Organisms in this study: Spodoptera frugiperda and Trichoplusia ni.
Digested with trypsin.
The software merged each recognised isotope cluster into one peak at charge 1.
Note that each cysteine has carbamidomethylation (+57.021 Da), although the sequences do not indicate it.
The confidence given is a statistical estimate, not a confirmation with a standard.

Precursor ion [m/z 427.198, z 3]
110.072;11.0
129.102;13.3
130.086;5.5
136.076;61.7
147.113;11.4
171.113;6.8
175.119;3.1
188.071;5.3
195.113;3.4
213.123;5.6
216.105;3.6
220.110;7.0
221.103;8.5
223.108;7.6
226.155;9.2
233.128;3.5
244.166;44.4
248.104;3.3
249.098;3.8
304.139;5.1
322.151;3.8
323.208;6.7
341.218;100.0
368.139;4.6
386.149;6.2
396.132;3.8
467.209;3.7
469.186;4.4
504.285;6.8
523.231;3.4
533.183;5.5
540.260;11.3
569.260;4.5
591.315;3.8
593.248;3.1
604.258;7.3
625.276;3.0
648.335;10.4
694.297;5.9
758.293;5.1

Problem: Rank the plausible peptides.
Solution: M(+15.99)THM(+15.99)VGSYPPK [almost certain, 99%]

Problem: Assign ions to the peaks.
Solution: 341.218: y3, 136.076: immonium Y, 244.166: y2, 129.102: y1-H2O, 147.113: y1, 110.072: immonium H, 648.335: y6, 226.155: y2-H2O, 171.113: y3^2+, 504.285: y4, 323.208: y3-H2O, 386.149: b3, 130.086: y1-NH3, 533.183: b4, 758.293: b7-H2O, 368.139: b3-H2O, 469.186: b4-CH4SO, 591.315: y5, 322.151: b3-CH4SO, 195.113: int(PP), 625.276: b6-CH4SO

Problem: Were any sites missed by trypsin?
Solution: No site was missed.

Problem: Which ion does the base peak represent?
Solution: The signal at m/z 341.218 is annotated y3: the last 3 residues (PPK), charge 1+.

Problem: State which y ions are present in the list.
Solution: y1, y2, y3, y4, y5 and y6.